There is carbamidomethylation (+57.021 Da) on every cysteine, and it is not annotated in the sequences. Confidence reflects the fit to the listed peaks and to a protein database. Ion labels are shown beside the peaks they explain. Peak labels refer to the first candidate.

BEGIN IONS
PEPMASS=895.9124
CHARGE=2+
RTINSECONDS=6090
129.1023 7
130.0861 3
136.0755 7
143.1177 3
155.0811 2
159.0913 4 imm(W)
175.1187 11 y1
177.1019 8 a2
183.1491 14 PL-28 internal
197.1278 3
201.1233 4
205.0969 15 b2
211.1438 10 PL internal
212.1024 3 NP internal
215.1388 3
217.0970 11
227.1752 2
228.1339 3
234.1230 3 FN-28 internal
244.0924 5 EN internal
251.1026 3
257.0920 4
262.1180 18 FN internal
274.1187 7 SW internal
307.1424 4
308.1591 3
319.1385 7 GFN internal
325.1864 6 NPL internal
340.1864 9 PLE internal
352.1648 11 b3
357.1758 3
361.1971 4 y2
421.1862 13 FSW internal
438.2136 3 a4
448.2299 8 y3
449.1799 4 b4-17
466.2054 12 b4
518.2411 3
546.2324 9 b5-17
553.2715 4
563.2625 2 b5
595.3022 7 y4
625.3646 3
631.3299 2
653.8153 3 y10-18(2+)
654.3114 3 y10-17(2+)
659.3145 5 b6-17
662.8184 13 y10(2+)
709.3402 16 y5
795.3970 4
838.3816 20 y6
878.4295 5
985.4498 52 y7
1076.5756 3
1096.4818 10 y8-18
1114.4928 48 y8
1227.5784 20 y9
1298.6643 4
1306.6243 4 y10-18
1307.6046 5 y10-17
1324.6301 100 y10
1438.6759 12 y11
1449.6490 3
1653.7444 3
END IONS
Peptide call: FGFNPLEFENFSWR via the M+1 peak
Confidence in the match: 0.90
Backbone bonds with an ion: 12 of 13
From protein: Laminin subunit alpha-5 (LAMA5, O15230)
Protein positions: 891-904
Organism: Homo sapiens
Observed mass: 1789.810 Da (M+1 peak)

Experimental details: The biological material was derived from Homo sapiens. Sample details: material: lung tissue; clinical group: lung adenocarcinoma tumor; method: nanoLC-MS/MS, Q Exactive Plus, data-dependent, label-free. Cleaved with trypsin. Fragmentation: HCD.